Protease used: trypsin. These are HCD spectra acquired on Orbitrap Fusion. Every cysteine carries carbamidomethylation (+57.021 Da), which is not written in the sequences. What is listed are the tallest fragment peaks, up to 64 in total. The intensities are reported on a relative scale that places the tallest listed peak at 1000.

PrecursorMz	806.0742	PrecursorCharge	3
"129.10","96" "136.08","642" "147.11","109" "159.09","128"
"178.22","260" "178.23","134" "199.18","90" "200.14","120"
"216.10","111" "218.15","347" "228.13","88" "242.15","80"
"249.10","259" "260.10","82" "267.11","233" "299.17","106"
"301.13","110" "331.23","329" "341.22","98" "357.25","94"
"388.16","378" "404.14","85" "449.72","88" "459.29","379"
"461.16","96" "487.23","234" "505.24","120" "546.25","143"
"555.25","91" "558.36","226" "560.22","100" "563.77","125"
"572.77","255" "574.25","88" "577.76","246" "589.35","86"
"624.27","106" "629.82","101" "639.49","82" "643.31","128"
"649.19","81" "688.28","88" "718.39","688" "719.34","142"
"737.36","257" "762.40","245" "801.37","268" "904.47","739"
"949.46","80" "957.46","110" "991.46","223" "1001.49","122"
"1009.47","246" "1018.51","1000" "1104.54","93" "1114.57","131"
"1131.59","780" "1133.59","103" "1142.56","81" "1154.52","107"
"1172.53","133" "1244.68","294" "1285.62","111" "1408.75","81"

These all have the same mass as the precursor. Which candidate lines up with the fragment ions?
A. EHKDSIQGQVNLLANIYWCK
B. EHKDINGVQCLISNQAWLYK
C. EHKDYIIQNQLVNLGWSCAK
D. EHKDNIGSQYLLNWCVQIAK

D, peptide EHKDNIGSQYLLNWCVQIAK. b and y ions matched to peaks: 2 for A, 4 for B, 3 for C and 18 for D.

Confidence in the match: 0.99
Annotated peaks:
1018.51  y8
1131.59  y9
904.47  y7
718.39  y6
136.08  immonium Y
459.29  y4
388.16  internal CVQ
218.15  y2
331.23  y3
1244.68  y10
249.10  b2-H2O
737.36  b6
1009.47  b9
577.76  b10-H2O²⁺
267.11  b2
558.36  y5
991.46  b9-H2O
719.34  b6-H2O
1172.53  b10
1114.57  y9-NH3
643.31  b11²⁺
159.09  immonium W
1001.49  y8-NH3
200.14  y2-H2O
505.24  b9²⁺
1285.62  b11
216.10  internal SQ
301.13  internal NW
147.11  y1
1154.52  b10-H2O
624.27  b5
560.22  internal NWCV
341.22  internal LLN
129.10  y1-H2O
461.16  internal NWC
228.13  internal NI
574.25  internal LNWC
260.10  internal CV
242.15  internal QI